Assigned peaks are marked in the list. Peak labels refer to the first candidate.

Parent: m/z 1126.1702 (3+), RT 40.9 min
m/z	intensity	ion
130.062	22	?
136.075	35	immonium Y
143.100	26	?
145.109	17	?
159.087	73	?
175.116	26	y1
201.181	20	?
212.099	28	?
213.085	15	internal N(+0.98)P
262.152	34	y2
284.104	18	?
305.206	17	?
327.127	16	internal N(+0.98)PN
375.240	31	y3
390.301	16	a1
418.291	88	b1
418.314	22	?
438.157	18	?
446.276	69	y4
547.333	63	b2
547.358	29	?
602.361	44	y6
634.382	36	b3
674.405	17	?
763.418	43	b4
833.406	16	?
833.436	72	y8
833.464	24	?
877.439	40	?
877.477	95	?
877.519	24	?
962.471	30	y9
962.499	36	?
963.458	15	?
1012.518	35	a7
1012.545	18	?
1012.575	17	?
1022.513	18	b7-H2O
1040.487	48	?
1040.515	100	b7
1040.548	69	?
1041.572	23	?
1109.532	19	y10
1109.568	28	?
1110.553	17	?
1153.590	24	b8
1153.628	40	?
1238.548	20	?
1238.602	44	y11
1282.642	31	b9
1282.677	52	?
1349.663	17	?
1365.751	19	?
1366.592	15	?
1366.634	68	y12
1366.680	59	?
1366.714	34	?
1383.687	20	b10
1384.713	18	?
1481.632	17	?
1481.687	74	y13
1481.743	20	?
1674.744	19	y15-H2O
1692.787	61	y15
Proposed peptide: (+304.21)-IESEGGYIETWN(+0.98)PNN(+0.98)QEFEC(+57.02)AGVALSR
Confidence in the match: 25%
Lower-ranked matches: (+304.21)-LESEGGYIETWN(+0.98)PNN(+0.98)QEFEC(+57.02)AGVALSR 25%; (+304.21)-IESEGGYIETWNPNN(+0.98)QEFEC(+57.02)AGVALSR isolated at M+1 25%; (+304.21)-IESEGGYIETWNPN(+0.98)N(+0.98)QEFEC(+57.02)AGVALSR 10%
Observed mass: 3375.489 Da

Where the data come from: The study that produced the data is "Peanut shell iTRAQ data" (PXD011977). Material from Arachis hypogaea was analysed. Recorded for this sample: run type: fraction series; material: shell; extract: high-pH reversed-phase peptide fraction; itraq channels: mixed treatment conditions. Digested with trypsin. The mass spectrometer used for acquisition was TripleTOF 5600.